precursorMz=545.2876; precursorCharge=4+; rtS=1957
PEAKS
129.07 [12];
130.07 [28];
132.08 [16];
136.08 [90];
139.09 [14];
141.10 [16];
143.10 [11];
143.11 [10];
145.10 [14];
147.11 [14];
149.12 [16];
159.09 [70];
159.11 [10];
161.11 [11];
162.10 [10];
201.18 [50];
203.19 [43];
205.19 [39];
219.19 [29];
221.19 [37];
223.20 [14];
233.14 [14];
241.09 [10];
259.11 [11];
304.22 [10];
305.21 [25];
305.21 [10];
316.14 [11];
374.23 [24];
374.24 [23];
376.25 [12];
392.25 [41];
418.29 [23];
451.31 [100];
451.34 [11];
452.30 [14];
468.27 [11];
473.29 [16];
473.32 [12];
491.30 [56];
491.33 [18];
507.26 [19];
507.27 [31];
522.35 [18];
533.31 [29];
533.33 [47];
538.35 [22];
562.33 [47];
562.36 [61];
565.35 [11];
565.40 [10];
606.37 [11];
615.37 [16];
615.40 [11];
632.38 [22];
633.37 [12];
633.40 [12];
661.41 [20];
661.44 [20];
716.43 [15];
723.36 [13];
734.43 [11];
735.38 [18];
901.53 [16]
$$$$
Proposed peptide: (+304.21)-SVAVYGGGSMWEQAK(+304.21) [90%]
PTMs: an iTRAQ 8-plex tag on the N-terminus and an iTRAQ 8-plex tag on K15; Formula: C83[13C]14H152N24[15N]2O28S; Calculated monoisotopic mass: 2177.1400 Da; Mass error: -8.6 ppm; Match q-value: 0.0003; Protein match: RNA helicase (DDX42, A0ABI7X8T2); Position in protein: 357-371; Observed mass: 2177.121 Da; Order not shown by the fragments: Y5-Q13
Peaks accounted for:
m/z 451.31: y1
m/z 136.08: Imm-Y
m/z 159.09: Imm-W
m/z 562.36: b3
m/z 491.30: b2
m/z 392.25: b1
m/z 661.41: b4
m/z 522.35: y2
m/z 473.29: b2-18
m/z 633.40: y3-17

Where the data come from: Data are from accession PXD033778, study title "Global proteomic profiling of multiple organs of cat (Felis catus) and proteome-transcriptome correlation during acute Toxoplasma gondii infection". Biological source: Felis catus. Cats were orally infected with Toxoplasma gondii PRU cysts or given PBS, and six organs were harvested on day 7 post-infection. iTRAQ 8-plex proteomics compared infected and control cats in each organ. Conditions of this sample: time: 7 days post-infection. The enzyme used for digestion was trypsin. Mass spectrometer used: TripleTOF 5600.